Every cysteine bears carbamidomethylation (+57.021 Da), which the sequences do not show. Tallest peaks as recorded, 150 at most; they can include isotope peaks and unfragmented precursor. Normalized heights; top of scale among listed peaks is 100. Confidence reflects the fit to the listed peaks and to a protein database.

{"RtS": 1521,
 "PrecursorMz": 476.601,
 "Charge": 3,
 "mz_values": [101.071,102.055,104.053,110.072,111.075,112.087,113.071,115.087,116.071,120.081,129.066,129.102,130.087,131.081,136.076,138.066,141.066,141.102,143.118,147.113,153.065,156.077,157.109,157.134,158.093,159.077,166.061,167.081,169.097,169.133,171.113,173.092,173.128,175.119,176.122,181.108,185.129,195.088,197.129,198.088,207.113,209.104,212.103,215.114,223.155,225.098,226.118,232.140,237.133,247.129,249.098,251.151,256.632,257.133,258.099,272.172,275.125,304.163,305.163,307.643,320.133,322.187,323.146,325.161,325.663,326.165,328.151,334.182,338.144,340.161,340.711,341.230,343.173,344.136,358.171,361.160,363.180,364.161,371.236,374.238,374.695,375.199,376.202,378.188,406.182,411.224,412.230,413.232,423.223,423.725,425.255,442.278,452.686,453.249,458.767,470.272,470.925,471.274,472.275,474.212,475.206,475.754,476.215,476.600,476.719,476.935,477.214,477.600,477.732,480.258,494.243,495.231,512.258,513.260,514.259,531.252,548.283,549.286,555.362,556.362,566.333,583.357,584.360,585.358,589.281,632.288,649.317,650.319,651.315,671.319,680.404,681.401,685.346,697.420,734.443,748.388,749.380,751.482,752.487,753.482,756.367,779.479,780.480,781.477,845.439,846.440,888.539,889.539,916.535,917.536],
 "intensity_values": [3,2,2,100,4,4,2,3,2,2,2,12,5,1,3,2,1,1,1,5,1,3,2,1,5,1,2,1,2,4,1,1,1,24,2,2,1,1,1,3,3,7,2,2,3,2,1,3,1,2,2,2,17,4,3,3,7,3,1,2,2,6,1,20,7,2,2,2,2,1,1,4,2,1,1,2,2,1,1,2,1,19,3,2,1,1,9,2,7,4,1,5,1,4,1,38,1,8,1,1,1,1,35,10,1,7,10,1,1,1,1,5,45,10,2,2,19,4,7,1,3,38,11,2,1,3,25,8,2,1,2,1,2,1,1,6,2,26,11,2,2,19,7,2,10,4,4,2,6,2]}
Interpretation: RAIEIPVHHAER
Reliability: 99%
Next best: -
PTMs: none
Elemental formula: C62H102N22O17
Bonds covered: 9 of 11
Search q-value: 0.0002
Neutral mass: 1426.781 Da
Order taken from the database: R1-I3
Ions assigned:
imm E: 102.055
imm H: 110.072
imm H iso1: 111.075
imm R-NH3: 112.087
y1-H2O: 157.109
int AI-CO: 157.134
y1-NH3: 158.093
int PV-CO: 169.133
y1: 175.119
y1 iso1: 176.122
int HA-CO: 181.108
int AI: 185.129
int PV: 197.129
int HA: 209.104
int VH: 237.133
int HH-CO: 247.129
y4 2+: 256.632
y4 2+ iso1: 257.133
int HH: 275.125
y2: 304.163
y2 iso1: 305.163
int HAE-H2O: 320.133
y5 2+: 325.161
y5 2+ iso1: 325.663
y5 2+ iso2: 326.165
int HAE: 338.144
b6 2+: 340.711
b3: 341.230
y3-NH3: 358.171
y6 2+: 374.695
y3: 375.199
y3 iso1: 376.202
y7 2+: 423.223
y7 2+ iso1: 423.725
a4: 442.278
b4-NH3: 453.249
b8 2+: 458.767
b4: 470.272
precursor-NH3 3+: 470.925
b4 iso1: 471.274
b4 iso2: 472.275
int HHAE: 475.206
precursor 3+: 476.600
precursor 3+ iso1: 476.935
y4-H2O: 494.243
y4-NH3: 495.231
y4: 512.258
y4 iso1: 513.260
y4 iso2: 514.259
a5: 555.362
a5 iso1: 556.362
b5-NH3: 566.333
b5: 583.357
b5 iso1: 584.360
y5-NH3: 632.288
y5: 649.317
y5 iso1: 650.319
b6: 680.404
y6: 748.388
a7: 751.482
a7 iso1: 752.487
b7: 779.479
b7 iso1: 780.480
b7 iso2: 781.477
y7: 845.439
y7 iso1: 846.440
a8: 888.539
a8 iso1: 889.539
b8: 916.535
b8 iso1: 917.536

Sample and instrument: enzyme=trypsin. Which instrument and fragmentation? Q Exactive HF and HCD.